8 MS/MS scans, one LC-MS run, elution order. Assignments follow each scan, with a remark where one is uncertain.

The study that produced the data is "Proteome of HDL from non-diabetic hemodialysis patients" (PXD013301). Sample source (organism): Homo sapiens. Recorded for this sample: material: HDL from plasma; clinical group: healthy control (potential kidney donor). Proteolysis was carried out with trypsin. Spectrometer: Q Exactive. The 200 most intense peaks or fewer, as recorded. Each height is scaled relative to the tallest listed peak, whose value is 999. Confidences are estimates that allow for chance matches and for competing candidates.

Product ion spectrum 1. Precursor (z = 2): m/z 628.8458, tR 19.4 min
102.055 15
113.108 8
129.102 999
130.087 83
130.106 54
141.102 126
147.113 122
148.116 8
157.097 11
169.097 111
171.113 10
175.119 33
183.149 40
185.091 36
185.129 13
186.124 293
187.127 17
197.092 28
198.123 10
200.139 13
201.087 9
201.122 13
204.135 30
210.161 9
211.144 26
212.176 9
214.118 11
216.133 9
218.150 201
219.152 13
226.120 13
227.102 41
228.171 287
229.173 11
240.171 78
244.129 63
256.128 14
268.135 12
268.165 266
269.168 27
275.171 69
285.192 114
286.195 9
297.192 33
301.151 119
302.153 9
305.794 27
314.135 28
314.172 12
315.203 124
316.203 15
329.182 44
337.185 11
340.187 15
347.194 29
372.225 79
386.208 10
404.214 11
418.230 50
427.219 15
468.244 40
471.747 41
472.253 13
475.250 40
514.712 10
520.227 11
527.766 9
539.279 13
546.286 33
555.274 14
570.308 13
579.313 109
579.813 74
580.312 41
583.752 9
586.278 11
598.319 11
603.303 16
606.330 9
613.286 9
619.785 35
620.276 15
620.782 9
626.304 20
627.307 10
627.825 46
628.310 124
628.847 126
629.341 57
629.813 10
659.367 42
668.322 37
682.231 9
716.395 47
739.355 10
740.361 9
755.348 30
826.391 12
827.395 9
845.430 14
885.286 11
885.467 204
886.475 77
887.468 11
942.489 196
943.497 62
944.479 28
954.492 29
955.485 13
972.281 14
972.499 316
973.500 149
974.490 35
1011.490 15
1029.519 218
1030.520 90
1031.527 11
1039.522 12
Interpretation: VKSPE[Carbamidomethyl]LQAEAK - likely, 70%; other - long shot, 30%
Annotated peaks: 129.102 = y1-H2O | 228.171 = b2 | 1029.519 = y9 | 218.150 = y2 | 942.489 = y8 | 628.847 = precursor++ | 315.203 = b3 | 147.113 = y1 | 579.313 = y10++ | 1030.520 = y9 13C | 130.087 = y1-NH3 | 579.813 = y10++ 13C | 943.497 = y8 13C | 130.106 = y1-H2O 13C | 418.230 = y4 | 329.182 = y3-H2O | 659.367 = y6 | 580.312 = y10++ 13C2 | 471.747 = y8++ | 546.286 = y5 | 297.192 = b3-H2O | 347.194 = y3 | 211.144 = b2-NH3 | 102.055 = immonium E | 316.203 = b3 13C | 845.430 = y7 | 219.152 = y2 13C | 472.253 = y8++ 13C | 200.139 = y2-H2O | 201.122 = y2-NH3 | 570.308 = y10-H2O++ | 229.173 = b2 13C | 598.319 = b5 | 1031.527 = y9 13C2 | 210.161 = b2-H2O | 148.116 = y1 13C

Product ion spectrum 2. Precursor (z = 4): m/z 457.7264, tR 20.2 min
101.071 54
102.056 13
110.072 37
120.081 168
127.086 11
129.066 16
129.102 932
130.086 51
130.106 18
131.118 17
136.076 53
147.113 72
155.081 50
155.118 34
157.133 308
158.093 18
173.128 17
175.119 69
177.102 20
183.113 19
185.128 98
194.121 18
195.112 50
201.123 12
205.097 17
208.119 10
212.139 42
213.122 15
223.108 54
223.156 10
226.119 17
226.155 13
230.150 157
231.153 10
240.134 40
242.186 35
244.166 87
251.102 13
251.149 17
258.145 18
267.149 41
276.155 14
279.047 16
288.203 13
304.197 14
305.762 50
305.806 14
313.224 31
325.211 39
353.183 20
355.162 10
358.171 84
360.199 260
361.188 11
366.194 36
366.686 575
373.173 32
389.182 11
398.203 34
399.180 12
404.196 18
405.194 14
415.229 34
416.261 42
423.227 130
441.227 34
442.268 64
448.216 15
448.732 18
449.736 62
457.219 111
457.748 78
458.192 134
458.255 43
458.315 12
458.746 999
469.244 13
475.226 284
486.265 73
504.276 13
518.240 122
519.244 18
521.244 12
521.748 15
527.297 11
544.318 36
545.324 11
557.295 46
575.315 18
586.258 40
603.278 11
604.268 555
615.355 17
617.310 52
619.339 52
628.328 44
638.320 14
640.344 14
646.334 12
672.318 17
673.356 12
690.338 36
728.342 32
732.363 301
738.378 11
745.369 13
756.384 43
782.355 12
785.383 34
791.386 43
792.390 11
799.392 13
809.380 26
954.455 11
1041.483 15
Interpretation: KTGQAPGFSYTDANKN[Deamidated]K - toss-up, 50%; KTGQAPGFSYTDAN[Deamidated]KNK - long shot, 35%
Positional isomers that this scan does not fully resolve.
Protein: Cytochrome c (CYCS, P62894)
Annotated peaks (first sequence): 129.102 = y1-H2O | 120.081 = immonium F | 230.150 = b2 | 486.265 = b5 | 147.113 = y1 | 101.071 = immonium Q | 136.076 = immonium Y | 130.086 = y1-NH3 | 791.386 = y7 | 212.139 = b2-H2O | 586.258 = y10-NH3++ | 690.338 = y6 | 398.203 = b4-NH3 | 415.229 = b4 | 575.315 = y5 | 130.106 = y1-H2O 13C | 672.318 = y6-H2O | 521.748 = y9++ 13C | 448.216 = y12+++ | 213.122 = b2-NH3 | 1041.483 = y9 | 640.344 = b7 | 504.276 = y4 | 469.244 = b5-NH3 | 521.244 = y9++ | 792.390 = y7 13C | 954.455 = y8 | 231.153 = b2 13C | 208.119 = b4++

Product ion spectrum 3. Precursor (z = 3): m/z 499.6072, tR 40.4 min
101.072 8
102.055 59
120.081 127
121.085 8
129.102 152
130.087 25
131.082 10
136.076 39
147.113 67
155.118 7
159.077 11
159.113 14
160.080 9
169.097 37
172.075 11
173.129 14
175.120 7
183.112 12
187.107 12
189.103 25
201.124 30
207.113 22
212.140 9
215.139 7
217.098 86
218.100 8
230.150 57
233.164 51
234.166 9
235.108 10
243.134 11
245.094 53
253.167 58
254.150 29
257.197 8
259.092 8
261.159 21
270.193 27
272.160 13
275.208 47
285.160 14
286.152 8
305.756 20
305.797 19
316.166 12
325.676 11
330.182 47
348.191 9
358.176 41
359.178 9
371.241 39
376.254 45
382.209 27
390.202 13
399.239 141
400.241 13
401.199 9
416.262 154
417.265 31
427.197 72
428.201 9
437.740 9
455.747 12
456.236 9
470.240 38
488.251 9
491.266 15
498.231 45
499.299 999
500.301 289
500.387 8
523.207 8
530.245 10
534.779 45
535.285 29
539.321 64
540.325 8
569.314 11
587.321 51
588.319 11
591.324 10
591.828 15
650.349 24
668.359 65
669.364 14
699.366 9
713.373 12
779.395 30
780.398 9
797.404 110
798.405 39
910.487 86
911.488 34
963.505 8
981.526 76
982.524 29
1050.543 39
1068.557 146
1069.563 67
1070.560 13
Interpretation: VS[Dehydrated]FLSALEEYTKK - very likely, 85%; other - long shot, 15%
Cleavages seen: 12 of 12 | Protein: Apolipoprotein A-I (APOA1, P02647)
Annotated peaks: 129.102 = y1-H2O | 1068.557 = y9 | 120.081 = immonium F | 797.404 = y6 | 910.487 = y7 | 217.098 = internal-S[Dehydrated]F | 981.526 = y8 | 147.113 = y1 | 1069.563 = y9 13C | 668.359 = y5 | 539.321 = y4 | 102.055 = immonium E | 230.150 = internal-TK | 587.321 = b6 | 275.208 = y2 | 330.182 = internal-S[Dehydrated]FL | 534.779 = y9++ | 376.254 = y3 | 798.405 = y6 13C | 136.076 = immonium Y | 1050.543 = y9-H2O | 169.097 = b2 | 911.488 = y7 13C | 201.124 = internal-LS | 779.395 = y6-H2O | 982.524 = y8 13C | 254.150 = internal-LSA-H2O | 535.285 = y9++ 13C | 189.103 = internal-S[Dehydrated]F-CO | 130.087 = y1-NH3 | 650.349 = y5-H2O | 261.159 = y4-H2O++ | 491.266 = y8++ | 669.364 = y5 13C | 173.129 = internal-LS-CO | 272.160 = internal-LSA | 390.202 = y6-H2O++ | 1070.560 = y9 13C2 | 455.747 = y7++ | 316.166 = b3 | 183.112 = internal-LS-H2O | 243.134 = internal-LE | 159.077 = internal-SA | 569.314 = b6-H2O | 325.676 = y5-H2O++ | 131.082 = internal-SA-CO | 591.324 = y10++ | 212.140 = internal-TK-H2O | 348.191 = internal-FLS | 780.398 = y6-H2O 13C | 699.366 = y12++ | 259.092 = internal-EE | 540.325 = y4 13C | 121.085 = immonium F 13C | 257.197 = y2-H2O | 523.207 = internal-EEYT | 218.100 = internal-S[Dehydrated]F 13C | 215.139 = internal-LE-CO

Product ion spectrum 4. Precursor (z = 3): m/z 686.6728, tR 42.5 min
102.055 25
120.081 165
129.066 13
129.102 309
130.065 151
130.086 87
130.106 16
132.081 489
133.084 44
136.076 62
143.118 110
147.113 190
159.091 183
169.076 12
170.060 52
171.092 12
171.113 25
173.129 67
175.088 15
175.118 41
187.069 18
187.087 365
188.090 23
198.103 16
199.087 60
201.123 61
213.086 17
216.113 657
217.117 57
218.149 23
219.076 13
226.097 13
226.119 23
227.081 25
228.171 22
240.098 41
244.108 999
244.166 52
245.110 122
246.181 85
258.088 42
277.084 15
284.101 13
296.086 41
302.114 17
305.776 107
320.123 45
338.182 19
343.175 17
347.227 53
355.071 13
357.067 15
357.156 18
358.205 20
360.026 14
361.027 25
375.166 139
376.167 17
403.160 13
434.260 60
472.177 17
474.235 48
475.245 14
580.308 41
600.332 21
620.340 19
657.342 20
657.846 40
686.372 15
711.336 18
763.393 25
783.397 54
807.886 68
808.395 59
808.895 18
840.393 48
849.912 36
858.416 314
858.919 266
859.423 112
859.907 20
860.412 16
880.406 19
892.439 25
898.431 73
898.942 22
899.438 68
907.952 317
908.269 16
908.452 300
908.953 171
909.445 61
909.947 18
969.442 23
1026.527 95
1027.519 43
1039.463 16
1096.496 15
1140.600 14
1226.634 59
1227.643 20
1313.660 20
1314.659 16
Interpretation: GWVTD[Dehydrated]GFSSLKDYWSTVK - likely, 75%; GWVT[Dehydrated]DGFSSLKDYWSTVK - long shot, 10%; other - long shot, 15%
Positional isomers that this scan does not fully resolve.
Protein: Apolipoprotein C-III (APOC3, P02656)
Annotated peaks (first sequence): 244.108 = b2 | 216.113 = a2 | 907.952 = y16++ | 858.416 = y15++ | 129.102 = y1-H2O | 908.452 = y16++ 13C | 858.919 = y15++ 13C | 147.113 = y1 | 159.091 = immonium W | 908.953 = y16++ 13C2 | 120.081 = immonium F | 375.166 = internal-WST | 245.110 = b2 13C | 859.423 = y15++ 13C2 | 1026.527 = y8 | 130.086 = y1-NH3 | 246.181 = y2 | 898.431 = y7 | 807.886 = y14++ | 899.438 = y7 13C | 173.129 = internal-VT-CO | 136.076 = immonium Y | 201.123 = internal-VT | 434.260 = y4 | 808.395 = y14++ 13C | 1226.634 = y10 | 217.117 = a2 13C | 783.397 = y6 | 347.227 = y3 | 474.235 = internal-WSTV | 849.912 = y15-NH3++ | 228.171 = y2-H2O | 657.342 = y11++ | 1227.643 = y10 13C | 1313.660 = y11 | 620.340 = y5 | 808.895 = y14++ 13C2 | 357.156 = internal-WST-H2O | 376.167 = internal-WST 13C | 302.114 = internal-D[Dehydrated]GF | 343.175 = b3 | 130.106 = y1-H2O 13C | 1314.659 = y11 13C | 403.160 = internal-TD[Dehydrated]GF | 226.097 = b2-H2O

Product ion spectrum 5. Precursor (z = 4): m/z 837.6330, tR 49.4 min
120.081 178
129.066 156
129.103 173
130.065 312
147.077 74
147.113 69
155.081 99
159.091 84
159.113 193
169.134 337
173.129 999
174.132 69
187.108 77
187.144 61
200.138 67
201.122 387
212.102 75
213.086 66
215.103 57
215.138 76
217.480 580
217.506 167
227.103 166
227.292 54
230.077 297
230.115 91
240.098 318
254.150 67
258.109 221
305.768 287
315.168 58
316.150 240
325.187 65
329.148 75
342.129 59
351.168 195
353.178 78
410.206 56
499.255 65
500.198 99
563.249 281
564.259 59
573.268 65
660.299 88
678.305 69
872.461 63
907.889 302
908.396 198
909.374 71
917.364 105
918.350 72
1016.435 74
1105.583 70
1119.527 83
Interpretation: SLDFNTLVDNISVDPETGDLWVGC[Carbamidomethyl]HPN[Deamidated]GM[Oxidation]K - very likely, 90%
Cleavages seen: 10 of 29 | Protein: Serum paraoxonase/arylesterase 1 (PON1, P27169)
Annotated peaks: 173.129 = a2 | 201.122 = b2 | 907.889 = y16++ | 230.077 = internal-DN | 563.249 = y5 | 316.150 = b3 | 908.396 = y16++ 13C | 351.168 = y3 | 159.113 = internal-SV-CO | 120.081 = immonium F | 129.103 = y1-H2O | 227.103 = internal-PE | 917.364 = y8 | 500.198 = y9-NH3++ | 660.299 = b6-H2O | 159.091 = immonium W | 1119.527 = b10 | 187.108 = internal-SV | 215.138 = internal-TL | 1016.435 = y9 | 174.132 = a2 13C | 678.305 = b6 | 147.113 = y1 | 213.086 = internal-DP | 872.461 = b8-H2O | 187.144 = internal-TL-CO | 342.129 = internal-DPE | 315.168 = internal-NIS | 215.103 = internal-VD

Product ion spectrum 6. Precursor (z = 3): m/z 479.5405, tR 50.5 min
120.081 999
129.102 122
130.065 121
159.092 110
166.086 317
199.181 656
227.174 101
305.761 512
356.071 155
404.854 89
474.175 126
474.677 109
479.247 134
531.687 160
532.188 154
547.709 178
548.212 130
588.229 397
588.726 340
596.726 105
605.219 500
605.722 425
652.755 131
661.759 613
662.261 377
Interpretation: ILDC[Carbamidomethyl]QNHTC[Carbamidomethyl]M[Oxidation]K selected as M+1 - toss-up, 50%; other - toss-up, 50%
Annotated peaks: 199.181 = a2 | 661.759 = y10++ | 605.219 = y9++ | 605.722 = y9++ 13C | 662.261 = y10++ 13C | 547.709 = y8++ | 652.755 = y10-H2O++ | 548.212 = y8++ 13C | 129.102 = y1-H2O | 227.174 = b2

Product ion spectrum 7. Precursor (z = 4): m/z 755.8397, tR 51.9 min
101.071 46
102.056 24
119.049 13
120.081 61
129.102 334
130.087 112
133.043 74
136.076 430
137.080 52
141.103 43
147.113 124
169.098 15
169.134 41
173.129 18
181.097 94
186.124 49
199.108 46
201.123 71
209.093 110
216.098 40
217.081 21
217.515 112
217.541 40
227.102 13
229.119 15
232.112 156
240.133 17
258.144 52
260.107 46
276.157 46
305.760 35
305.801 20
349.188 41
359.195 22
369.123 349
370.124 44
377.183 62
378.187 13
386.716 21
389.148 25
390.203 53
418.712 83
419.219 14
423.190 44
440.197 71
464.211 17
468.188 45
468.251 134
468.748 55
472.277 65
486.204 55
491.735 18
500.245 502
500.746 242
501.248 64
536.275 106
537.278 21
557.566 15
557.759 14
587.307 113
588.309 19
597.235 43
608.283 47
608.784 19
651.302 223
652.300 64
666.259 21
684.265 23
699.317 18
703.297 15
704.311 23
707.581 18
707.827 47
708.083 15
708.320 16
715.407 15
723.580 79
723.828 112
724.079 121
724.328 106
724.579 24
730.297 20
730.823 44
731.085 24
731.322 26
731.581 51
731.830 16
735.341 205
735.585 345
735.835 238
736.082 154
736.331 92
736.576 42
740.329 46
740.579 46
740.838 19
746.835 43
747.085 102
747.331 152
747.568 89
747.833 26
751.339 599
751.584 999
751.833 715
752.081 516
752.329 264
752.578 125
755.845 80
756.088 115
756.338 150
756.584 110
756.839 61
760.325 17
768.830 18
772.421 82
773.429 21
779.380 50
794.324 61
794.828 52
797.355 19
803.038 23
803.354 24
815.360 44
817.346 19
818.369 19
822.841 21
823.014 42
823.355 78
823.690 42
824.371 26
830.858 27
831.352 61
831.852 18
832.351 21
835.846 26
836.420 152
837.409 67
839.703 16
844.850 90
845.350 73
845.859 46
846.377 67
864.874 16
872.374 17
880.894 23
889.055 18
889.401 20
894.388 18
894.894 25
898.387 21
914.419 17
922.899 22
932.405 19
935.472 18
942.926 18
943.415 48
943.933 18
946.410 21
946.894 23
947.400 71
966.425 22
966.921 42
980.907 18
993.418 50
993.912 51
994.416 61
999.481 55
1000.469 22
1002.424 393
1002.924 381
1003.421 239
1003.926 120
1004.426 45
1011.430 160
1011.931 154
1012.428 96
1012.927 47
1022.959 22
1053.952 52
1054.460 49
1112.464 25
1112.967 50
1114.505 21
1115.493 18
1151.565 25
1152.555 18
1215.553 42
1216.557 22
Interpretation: none found

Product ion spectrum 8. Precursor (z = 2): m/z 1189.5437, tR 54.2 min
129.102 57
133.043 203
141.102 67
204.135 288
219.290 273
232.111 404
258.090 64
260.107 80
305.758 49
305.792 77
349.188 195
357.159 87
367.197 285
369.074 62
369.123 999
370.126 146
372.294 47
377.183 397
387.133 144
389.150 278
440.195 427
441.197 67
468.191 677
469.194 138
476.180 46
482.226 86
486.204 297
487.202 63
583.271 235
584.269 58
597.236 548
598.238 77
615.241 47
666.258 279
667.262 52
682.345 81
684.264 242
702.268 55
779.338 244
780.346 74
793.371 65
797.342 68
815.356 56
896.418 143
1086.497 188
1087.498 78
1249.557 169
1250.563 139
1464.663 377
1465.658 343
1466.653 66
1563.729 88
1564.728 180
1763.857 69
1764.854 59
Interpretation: EPC[Carbamidomethyl]VESLVSQYFQT[Formyl]VTDYGK - very likely, 90%
Cleavages seen: 13 of 19 | Protein: Apolipoprotein A-II (APOA2, P02652)
Annotated peaks: 369.123 = b3-H2O | 468.191 = b4-H2O | 597.236 = b5-H2O | 232.111 = internal-C[Carbamidomethyl]V-CO | 1464.663 = y12 | 1465.658 = y12 13C | 486.204 = b4 | 204.135 = y2 | 367.197 = y3 | 389.150 = internal-C[Carbamidomethyl]VE | 684.264 = b6-H2O | 583.271 = y5 | 133.043 = immonium C(cam) | 349.188 = y3-H2O | 1086.497 = y9 | 1249.557 = y10 | 370.126 = b3-H2O 13C | 387.133 = b3 | 896.418 = b8-H2O | 1250.563 = y10 13C | 469.194 = b4-H2O 13C | 1563.729 = y13 | 357.159 = internal-PC[Carbamidomethyl]V | 482.226 = y4 | 682.345 = y6 | 260.107 = internal-C[Carbamidomethyl]V | 1087.498 = y9 13C | 598.238 = b5-H2O 13C | 1763.857 = y15 | 797.342 = b7-H2O | 1466.653 = y12 13C2 | 793.371 = y7-H2O | 258.090 = internal-PC[Carbamidomethyl] | 1764.854 = y15 13C | 129.102 = y1-H2O | 815.356 = b7 | 702.268 = b6 | 615.241 = b5 | 476.180 = internal-C[Carbamidomethyl]VES